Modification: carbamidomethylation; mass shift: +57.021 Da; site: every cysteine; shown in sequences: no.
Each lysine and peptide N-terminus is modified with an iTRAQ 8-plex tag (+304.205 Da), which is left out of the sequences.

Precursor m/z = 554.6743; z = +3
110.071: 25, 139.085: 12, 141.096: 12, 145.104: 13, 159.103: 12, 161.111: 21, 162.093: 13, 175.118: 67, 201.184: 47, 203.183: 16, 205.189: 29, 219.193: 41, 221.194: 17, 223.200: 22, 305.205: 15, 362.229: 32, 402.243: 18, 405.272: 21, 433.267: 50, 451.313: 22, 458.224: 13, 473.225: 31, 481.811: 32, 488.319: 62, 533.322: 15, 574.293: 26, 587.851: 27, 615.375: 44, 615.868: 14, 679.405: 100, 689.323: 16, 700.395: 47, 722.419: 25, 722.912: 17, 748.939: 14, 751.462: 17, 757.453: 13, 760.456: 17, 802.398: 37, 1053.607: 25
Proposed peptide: GAPKPDLVTR
Estimated probability: 0.99
Modified residues: only the fixed ones | Chemical formula: C60[13C]14H128N20[15N]2O20 | Share of listed intensity explained: 35% | Protein: 60S ribosomal protein L31 (PTTT1_LOCUS38101, A0A8J9TTG2) | Species: Phaeodactylum tricornutum | Residues whose order the peaks leave open: P3-K4, P5-D6, L7-T9
Matched peaks:
y1 175.118
y4 488.319
y6 700.395
y8++ 615.375
b1 362.229
b2 433.267
b4++ 481.811
b6++ 587.851
a2 405.272

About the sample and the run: Sample organism: Phaeodactylum tricornutum. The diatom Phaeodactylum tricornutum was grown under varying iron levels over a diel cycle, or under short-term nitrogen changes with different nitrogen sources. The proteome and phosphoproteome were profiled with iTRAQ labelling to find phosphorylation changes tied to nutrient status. Experimental condition: material: cells. The peptides come from proteins digested with trypsin. The mass spectrometer used for acquisition was LTQ Orbitrap Velos.